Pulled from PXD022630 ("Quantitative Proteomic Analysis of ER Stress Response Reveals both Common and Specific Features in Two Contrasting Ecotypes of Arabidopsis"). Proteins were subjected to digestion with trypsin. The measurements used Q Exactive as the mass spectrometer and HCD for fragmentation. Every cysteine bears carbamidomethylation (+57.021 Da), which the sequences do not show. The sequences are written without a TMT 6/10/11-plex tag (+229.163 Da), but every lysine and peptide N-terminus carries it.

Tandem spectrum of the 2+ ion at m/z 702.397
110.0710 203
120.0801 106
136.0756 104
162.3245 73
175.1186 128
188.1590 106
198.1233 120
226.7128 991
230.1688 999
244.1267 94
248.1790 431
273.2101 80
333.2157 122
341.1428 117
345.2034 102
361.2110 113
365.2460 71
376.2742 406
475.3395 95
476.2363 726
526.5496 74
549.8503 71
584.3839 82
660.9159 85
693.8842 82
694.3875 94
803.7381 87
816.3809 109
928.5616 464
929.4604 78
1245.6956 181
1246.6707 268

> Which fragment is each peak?
- y1+, 376.2742
- y2+, 475.3395
- y6+, 928.5616
- b1+, 361.2110
- b2+, 476.2363
- b5+, 816.3809
- b6+, 929.4604
- a1+, 333.2157
- precursor-NH3++, 693.8842
- PNE internal, 341.1428
- intact tag, 230.1688
- precursor-NH3++ 13C, 694.3875

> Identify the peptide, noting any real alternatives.
MDPNELVK
Chance of being right: 0.99
Lower-ranked matches: none

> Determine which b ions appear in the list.
b1, b2, b5 and b6.

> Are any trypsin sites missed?
It has none.

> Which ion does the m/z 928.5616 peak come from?
m/z 928.5616: y6+, the last 6 residues (PNELVK), charge 1+.